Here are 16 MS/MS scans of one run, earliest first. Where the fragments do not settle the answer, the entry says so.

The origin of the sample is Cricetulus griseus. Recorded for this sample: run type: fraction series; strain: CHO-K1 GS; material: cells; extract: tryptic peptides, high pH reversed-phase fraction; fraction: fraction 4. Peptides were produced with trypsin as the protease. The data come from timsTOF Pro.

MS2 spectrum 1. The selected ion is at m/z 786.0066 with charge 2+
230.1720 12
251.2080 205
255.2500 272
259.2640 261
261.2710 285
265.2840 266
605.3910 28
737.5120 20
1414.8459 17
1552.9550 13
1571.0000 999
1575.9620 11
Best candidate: [+304.2071]-K[+304.2071]GTAPGK[+304.2071] (prob. 0.90)
Molecular formula: C52[13C]21H126N12[15N]6O18
Bond coverage: 2 of 6
Order not shown by the fragments: G2-A4, P5-K7
Peak identities:
605.3910,y3
737.5120,b1
1571.0000,prec

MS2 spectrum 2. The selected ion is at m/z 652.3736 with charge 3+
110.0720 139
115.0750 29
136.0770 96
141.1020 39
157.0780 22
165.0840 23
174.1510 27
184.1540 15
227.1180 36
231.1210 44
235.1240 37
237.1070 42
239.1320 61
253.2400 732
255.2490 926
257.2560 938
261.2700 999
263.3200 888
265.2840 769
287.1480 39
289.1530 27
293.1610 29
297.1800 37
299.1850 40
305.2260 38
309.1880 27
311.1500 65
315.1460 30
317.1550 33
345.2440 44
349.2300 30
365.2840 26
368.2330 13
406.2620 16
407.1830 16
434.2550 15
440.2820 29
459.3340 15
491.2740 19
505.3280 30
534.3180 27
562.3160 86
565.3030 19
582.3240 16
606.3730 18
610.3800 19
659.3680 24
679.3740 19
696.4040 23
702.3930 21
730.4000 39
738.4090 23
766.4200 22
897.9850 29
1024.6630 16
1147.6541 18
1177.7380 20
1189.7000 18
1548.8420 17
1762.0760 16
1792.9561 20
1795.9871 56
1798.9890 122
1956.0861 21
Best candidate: [+304.2071]-TVTC[+57.0215]PMSGK[+304.2071]PLR (prob. 0.25)
Peak identities:
368.2330,y3-NH3
406.2620,b1
505.3280,b2
606.3730,b3
738.4090,a4
766.4200,b4
1189.7000,y8

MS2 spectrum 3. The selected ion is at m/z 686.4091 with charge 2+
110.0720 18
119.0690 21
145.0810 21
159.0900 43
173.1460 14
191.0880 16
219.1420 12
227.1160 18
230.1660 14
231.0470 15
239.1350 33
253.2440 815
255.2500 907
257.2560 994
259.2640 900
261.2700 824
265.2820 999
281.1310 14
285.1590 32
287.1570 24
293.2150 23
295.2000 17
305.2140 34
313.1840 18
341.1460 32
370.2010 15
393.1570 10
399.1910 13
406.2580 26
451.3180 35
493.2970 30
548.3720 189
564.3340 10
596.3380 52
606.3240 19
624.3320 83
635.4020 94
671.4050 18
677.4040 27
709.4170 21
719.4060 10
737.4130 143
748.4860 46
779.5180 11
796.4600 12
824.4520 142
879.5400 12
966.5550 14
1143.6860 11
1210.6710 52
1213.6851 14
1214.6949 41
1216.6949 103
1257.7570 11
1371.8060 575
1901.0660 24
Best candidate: [+304.2071]-TSMLSPK[+304.2071] (prob. 0.90)
Molecular formula: C48[13C]14H108N10[15N]4O17S
Bond coverage: 6 of 6
Order not shown by the fragments: none
Peak identities:
305.2140,whole tag
406.2580,b1
451.3180,y1
493.2970,b2
548.3720,y2
596.3380,a3
606.3240,b3-H2O
624.3320,b3
635.4020,y3
677.4040,prec-H2O++
709.4170,a4
719.4060,b4-H2O
737.4130,b4
748.4860,y4
824.4520,b5
879.5400,y5
966.5550,y6
1371.8060,prec

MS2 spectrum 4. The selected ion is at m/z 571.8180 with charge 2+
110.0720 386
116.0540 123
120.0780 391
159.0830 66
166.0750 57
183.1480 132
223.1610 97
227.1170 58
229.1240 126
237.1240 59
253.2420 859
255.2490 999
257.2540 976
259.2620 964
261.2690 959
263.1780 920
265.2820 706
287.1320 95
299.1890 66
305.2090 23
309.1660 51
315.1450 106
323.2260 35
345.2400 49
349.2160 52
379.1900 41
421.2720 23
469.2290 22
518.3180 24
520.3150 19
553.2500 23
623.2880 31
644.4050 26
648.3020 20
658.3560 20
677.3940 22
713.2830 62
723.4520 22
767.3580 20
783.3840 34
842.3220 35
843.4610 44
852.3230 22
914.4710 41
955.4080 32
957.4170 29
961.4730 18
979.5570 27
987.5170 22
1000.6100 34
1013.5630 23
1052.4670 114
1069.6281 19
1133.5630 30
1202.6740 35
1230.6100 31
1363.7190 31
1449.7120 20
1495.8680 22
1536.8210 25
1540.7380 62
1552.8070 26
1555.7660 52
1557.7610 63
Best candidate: unknown

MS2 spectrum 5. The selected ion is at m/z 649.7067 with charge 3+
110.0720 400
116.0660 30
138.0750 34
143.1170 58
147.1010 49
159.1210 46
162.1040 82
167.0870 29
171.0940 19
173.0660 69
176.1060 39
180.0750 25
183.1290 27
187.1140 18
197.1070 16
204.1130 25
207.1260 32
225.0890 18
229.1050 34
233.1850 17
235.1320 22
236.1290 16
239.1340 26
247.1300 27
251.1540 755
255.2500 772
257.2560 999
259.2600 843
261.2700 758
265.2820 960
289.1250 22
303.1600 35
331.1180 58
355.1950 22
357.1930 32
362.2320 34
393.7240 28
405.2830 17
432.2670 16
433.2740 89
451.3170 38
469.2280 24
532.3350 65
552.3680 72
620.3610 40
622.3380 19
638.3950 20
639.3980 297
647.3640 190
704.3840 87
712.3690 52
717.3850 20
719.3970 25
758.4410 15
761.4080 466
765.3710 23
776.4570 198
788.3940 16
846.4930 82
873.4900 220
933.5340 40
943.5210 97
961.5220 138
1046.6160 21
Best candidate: [+304.2071]-GAVDGGLSIPHSTK[+304.2071] (prob. 0.99)
Molecular formula: C73[13C]14H145N19[15N]4O26
Bond coverage: 12 of 13
Order not shown by the fragments: L7-S8
Peak identities:
110.0720,imm H
362.2320,b1
405.2830,a2
433.2740,b2
451.3170,y1
532.3350,b3
552.3680,y2
639.3980,y3
647.3640,b4
704.3840,b5
758.4410,y4-H2O
761.4080,b6
776.4570,y4
873.4900,y5
943.5210,b8-H2O
961.5220,b8

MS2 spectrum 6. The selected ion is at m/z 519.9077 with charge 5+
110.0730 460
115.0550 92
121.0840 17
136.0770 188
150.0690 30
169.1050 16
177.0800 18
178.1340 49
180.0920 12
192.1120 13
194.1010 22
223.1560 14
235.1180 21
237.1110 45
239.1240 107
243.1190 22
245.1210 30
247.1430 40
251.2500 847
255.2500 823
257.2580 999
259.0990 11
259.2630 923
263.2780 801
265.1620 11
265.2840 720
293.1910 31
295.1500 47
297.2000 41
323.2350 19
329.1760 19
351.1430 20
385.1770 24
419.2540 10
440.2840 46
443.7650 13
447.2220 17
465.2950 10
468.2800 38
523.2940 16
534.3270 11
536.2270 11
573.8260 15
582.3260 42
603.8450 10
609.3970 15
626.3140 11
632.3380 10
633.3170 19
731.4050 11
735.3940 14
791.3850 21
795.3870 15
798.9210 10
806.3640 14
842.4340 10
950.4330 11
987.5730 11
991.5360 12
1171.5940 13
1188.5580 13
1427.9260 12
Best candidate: unassigned

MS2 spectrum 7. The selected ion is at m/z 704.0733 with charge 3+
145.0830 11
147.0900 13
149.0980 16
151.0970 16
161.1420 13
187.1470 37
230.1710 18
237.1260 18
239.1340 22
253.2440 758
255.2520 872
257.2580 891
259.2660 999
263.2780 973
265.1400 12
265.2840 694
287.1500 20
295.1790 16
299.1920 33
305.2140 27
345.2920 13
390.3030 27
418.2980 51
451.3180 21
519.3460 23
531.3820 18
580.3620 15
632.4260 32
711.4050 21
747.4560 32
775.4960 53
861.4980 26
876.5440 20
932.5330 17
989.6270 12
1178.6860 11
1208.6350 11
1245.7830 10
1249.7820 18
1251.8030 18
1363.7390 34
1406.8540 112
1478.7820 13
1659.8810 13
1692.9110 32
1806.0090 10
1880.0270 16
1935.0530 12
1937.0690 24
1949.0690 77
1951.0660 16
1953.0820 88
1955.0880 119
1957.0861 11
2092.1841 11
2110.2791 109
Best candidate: unidentified

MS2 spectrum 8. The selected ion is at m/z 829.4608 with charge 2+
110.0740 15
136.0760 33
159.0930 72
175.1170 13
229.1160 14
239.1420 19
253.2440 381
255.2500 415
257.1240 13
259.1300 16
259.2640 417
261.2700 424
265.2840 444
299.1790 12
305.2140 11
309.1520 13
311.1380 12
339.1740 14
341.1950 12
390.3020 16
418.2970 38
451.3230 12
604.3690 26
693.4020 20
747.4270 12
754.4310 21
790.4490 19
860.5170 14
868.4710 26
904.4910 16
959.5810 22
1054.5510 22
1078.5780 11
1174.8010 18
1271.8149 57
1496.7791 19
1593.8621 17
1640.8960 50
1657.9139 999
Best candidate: [+304.2071]-LWWNSSEK[+304.2071] (prob. 0.90)
Molecular formula: C65[13C]14H118N14[15N]4O20
Bond coverage: 6 of 7
Order not shown by the fragments: none
Peak identities:
159.0930,imm W
305.2140,whole tag
390.3020,a1
418.2970,b1
451.3230,y1
604.3690,b2
754.4310,y4
790.4490,b3
868.4710,y5
904.4910,b4
1054.5510,y6
1078.5780,b6
1657.9139,prec

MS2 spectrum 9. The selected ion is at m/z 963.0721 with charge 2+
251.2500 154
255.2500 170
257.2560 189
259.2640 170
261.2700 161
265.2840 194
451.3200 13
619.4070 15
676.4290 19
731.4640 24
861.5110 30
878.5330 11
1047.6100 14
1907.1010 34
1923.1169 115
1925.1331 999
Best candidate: [+304.2071]-AIELFSVGQGPAK[+304.2071] (prob. 0.90)
Molecular formula: C76[13C]14H147N17[15N]4O24
Bond coverage: 6 of 12
Order not shown by the fragments: A1-L4, S6-V7, G8-Q9, P11-A12
Peak identities:
451.3200,y1
619.4070,y3
676.4290,y4
731.4640,b4
861.5110,y6
878.5330,b5
1047.6100,y8
1925.1331,prec

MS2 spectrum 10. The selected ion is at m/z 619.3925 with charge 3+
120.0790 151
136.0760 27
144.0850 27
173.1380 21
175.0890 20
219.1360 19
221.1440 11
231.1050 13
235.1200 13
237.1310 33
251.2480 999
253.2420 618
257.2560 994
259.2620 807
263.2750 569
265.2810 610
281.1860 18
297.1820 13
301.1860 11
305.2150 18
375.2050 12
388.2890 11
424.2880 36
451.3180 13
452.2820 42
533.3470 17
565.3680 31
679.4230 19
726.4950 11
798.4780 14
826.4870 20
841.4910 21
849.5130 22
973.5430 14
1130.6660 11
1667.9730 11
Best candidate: [+304.2071]-FINFFK[+304.2071]K[+304.2071] (prob. 0.90)
Molecular formula: C73[13C]21H145N13[15N]6O18
Bond coverage: 6 of 6
Order not shown by the fragments: none
Peak identities:
120.0790,imm F
305.2150,whole tag
424.2880,a1
451.3180,y1
452.2820,b1
565.3680,b2
679.4230,b3
798.4780,a4
826.4870,b4
973.5430,b5

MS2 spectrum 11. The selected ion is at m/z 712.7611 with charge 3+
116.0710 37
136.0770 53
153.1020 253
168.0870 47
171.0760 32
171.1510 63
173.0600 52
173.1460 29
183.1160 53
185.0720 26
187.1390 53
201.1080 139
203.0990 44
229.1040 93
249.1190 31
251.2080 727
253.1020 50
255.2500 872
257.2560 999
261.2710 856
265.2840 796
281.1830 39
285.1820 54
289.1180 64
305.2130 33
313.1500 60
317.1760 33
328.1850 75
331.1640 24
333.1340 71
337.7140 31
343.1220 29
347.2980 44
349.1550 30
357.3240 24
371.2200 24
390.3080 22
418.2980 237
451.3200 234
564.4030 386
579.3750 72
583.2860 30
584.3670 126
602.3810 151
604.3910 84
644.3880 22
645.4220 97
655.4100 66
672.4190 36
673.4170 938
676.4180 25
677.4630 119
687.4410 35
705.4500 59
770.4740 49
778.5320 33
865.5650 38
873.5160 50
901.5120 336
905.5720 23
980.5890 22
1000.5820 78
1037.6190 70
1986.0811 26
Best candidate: [+304.2071]-LPSAPMVVGDSTILK[+304.2071] (prob. 0.99)
Molecular formula: C84[13C]14H168N18[15N]4O27S
Bond coverage: 12 of 14
Order not shown by the fragments: P2-S3, T12-I13
Peak identities:
305.2130,whole tag
390.3080,a1
418.2980,b1
451.3200,y1
564.4030,y2
583.2860,int. PSAPMV
584.3670,b3-H2O
602.3810,b3
645.4220,a4
655.4100,b4-H2O
673.4170,b4
770.4740,b5
778.5320,y4
865.5650,y5
873.5160,a6
901.5120,b6
980.5890,y6
1000.5820,b7
1037.6190,y7

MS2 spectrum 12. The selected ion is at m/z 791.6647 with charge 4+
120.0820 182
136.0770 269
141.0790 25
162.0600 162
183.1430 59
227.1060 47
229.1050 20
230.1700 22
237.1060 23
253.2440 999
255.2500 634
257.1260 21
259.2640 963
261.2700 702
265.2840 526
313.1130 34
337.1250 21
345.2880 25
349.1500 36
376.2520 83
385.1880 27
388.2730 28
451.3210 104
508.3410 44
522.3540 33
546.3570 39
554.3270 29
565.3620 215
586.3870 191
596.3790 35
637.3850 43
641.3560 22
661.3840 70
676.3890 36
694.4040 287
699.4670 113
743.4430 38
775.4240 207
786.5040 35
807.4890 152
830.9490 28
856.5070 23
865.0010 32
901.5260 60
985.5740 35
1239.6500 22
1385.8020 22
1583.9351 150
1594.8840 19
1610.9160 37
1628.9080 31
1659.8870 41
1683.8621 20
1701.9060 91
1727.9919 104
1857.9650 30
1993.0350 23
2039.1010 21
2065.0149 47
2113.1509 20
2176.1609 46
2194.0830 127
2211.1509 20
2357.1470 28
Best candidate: none found

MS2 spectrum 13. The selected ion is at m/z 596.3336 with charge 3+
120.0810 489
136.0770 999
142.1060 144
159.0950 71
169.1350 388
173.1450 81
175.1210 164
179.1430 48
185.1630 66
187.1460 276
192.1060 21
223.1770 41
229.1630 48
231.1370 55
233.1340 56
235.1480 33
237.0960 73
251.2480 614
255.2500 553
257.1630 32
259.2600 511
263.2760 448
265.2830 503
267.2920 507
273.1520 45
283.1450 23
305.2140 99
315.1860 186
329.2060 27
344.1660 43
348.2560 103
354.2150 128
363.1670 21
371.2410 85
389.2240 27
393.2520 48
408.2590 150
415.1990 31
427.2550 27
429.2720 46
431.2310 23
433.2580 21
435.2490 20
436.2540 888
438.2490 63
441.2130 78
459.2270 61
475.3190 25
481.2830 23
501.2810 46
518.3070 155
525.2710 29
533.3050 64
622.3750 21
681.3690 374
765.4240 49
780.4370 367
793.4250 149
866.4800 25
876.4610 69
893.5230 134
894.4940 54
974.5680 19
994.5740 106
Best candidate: [+304.2071]-MPPYTIVYFPVR (prob. 0.99)
Molecular formula: C81[13C]7H132N16[15N]2O19S
Bond coverage: 9 of 11
Order not shown by the fragments: P3-Y4, P10-V11
Peak identities:
120.0810,imm F
136.0770,imm Y
175.1210,y1
257.1630,y2-NH3
305.2140,whole tag
354.2150,y3-NH3
371.2410,y3
408.2590,a1
436.2540,b1
501.2810,y4-NH3
518.3070,y4
533.3050,b2
681.3690,y5
765.4240,a4
780.4370,y6
793.4250,b4
876.4610,b5-H2O
893.5230,y7
994.5740,y8

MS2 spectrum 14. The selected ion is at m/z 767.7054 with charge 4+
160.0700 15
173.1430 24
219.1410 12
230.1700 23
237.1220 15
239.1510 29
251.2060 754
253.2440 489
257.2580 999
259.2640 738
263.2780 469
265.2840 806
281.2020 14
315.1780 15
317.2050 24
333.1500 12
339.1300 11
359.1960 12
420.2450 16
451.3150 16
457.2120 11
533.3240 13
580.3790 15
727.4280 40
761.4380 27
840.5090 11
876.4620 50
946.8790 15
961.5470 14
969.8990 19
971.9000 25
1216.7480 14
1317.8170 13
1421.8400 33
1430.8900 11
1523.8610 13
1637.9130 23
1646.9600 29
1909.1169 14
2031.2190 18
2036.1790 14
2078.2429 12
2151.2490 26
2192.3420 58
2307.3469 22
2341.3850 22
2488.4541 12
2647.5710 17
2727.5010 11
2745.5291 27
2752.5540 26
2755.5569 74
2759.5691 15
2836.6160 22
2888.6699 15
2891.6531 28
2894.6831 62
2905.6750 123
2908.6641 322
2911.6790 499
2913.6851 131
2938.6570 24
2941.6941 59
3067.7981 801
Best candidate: [+304.2071]-DLLDDLK[+304.2071]SELTGK[+304.2071]FEK[+304.2071] (prob. 0.90)
Molecular formula: C114[13C]28H235N23[15N]8O41
Bond coverage: 12 of 15
Order not shown by the fragments: L3-D4, L6-K7, S8-E9
Peak identities:
420.2450,b1
451.3150,y1
533.3240,b2
580.3790,y4++
727.4280,y3
761.4380,b4
876.4620,b5
1216.7480,y5
1317.8170,y6
1421.8400,b7
1430.8900,y7
1637.9130,b9
1646.9600,y9
2192.3420,y11
2307.3469,y12
2341.3850,b13
2488.4541,b14
3067.7981,prec

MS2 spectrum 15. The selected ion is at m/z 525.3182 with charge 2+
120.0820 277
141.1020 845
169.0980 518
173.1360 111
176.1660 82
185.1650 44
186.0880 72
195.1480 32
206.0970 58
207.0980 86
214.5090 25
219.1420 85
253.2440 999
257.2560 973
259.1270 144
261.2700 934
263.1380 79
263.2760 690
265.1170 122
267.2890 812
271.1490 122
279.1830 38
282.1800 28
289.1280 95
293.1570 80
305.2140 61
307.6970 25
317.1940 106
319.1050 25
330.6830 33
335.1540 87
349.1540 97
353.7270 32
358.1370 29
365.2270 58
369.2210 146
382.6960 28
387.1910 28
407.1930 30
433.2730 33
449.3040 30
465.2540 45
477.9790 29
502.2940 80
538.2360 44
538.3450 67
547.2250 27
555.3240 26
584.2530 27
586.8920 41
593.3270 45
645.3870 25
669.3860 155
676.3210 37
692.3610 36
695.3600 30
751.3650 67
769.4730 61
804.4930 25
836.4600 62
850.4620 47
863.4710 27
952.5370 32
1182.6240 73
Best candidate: no reliable match

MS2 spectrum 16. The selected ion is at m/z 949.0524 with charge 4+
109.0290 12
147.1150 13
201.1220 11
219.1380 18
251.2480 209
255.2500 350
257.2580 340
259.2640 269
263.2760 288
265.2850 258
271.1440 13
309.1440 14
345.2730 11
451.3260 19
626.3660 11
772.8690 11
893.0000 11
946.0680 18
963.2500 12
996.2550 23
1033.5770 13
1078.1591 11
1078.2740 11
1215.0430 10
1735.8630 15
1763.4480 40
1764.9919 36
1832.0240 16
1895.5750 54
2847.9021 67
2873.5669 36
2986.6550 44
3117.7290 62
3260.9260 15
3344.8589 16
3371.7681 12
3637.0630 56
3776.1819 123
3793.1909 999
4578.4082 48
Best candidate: unidentified